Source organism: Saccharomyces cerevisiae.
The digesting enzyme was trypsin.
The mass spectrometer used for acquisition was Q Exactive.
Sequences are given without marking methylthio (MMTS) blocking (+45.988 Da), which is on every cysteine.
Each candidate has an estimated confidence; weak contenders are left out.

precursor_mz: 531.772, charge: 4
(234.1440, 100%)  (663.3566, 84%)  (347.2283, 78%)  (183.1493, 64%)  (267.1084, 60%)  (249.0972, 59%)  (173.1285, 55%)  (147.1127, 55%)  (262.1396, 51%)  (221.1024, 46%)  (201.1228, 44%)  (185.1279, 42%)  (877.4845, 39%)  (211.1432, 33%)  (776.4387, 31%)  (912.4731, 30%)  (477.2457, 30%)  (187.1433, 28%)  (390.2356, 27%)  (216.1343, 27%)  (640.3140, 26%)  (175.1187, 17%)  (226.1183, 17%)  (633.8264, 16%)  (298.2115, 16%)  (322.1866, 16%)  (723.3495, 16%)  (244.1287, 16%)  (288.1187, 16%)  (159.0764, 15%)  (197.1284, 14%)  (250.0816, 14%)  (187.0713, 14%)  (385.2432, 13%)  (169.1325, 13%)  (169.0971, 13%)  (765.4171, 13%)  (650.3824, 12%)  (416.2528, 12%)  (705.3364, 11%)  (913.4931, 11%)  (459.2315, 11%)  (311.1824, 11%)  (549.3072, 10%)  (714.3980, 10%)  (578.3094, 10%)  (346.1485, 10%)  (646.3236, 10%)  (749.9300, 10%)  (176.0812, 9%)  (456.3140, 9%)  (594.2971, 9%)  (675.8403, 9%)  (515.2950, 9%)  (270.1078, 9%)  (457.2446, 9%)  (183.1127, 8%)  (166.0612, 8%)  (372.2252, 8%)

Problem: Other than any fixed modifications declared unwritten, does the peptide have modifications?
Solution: No modification to report.

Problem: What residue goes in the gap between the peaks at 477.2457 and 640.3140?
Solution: With a residue mass of 163.0633, tyrosine (Y) matches the gap of 163.0683.

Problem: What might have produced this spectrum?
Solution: EHPIYTVEDKFDFIKDK
Estimated confidence: 0.99

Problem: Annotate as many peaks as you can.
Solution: 147.1127 = y1, 262.1396 = y2, 390.2356 = y3, 650.3824 = y5, 765.4171 = y6, 912.4731 = y7, 578.3094 = y9^2, 267.1084 = b2, 477.2457 = b4, 640.3140 = b5, 244.1287 = y2-H2O, 372.2252 = y3-H2O, 633.8264 = y10-H2O^2, 249.0972 = b2-H2O, 346.1485 = b3-H2O, 459.2315 = b4-H2O, 723.3495 = b6-H2O